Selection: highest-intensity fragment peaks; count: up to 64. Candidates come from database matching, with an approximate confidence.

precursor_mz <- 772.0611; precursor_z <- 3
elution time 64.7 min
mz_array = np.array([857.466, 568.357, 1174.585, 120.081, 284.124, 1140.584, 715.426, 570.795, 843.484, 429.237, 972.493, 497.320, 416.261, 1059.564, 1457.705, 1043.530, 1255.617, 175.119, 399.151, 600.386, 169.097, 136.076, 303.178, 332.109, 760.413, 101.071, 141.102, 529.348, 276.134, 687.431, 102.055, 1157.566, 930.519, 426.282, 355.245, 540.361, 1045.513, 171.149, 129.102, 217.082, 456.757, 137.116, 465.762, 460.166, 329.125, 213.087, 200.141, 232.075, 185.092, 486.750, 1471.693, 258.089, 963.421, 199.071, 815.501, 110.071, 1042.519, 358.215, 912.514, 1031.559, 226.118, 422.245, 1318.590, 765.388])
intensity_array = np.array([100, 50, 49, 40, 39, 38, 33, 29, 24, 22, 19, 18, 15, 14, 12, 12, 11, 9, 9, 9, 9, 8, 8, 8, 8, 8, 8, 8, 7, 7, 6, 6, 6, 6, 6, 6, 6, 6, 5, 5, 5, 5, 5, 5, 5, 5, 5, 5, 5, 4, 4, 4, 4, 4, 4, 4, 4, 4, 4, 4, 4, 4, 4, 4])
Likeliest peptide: RVVAAAFQSEDPADPC(cam)ALLQR
P(correct): 0.99
Molecular formula: C99H160N30O32S
Precursor mass error: +3.4 ppm
Bonds covered: 18 of 20
Source protein: ATP-dependent RNA helicase DDX51 (DDX51, Q8N8A6)
Precursor neutral mass: 2313.161 Da
Order not shown by the fragments: R1-V3
Fragment annotation: Imm-Q 101.071 | Imm-E 102.055 | b2-NH3²⁺ 120.081 | int(PA-CO) 141.102 | int(PA) 169.097 | y1 175.119 | int(DP-CO) 185.092 | int(SE-H2O) 199.071 | int(DP) 213.087 | int(SE) 217.082 | int(C(cam)A) 232.075 | int(PC(cam)) 258.089 | int(FQ) 276.134 | int(DPA) 284.124 | y2 303.178 | int(PC(cam)A) 329.125 | int(SED) 332.109 | b3 355.245 | b7²⁺ 358.215 | int(DPAD) 399.151 | y3 416.261 | b8²⁺ 422.245 | b4 426.282 | y7²⁺ 429.237 | b9-H2O²⁺ 456.757 | int(QSED) 460.166 | b9²⁺ 465.762 | y8²⁺ 486.750 | b5 497.320 | y4 529.348 | a6 540.361 | b6 568.357 | y10²⁺ 570.795 | y5 600.386 | a7 687.431 | b7 715.426 | y6 760.413 | b8 843.484 | y7 857.466 | b9-H2O 912.514 | b9 930.519 | y8 972.493 | a10 1031.559 | y9 1043.530 | b10 1059.564 | y10 1140.584 | b11-NH3 1157.566 | b11 1174.585 | y11 1255.617 | b14 1457.705 | y13 1471.693

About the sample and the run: Organism: Homo sapiens. Experimental condition: extract: whole proteome; method: triplex SILAC (light/medium/heavy), basic reversed-phase fractionation, Q Exactive; silac mix: light DMSO, medium lenalidomide 1 uM, heavy lenalidomide 10 uM; fraction: 06. Fragmentation: HCD.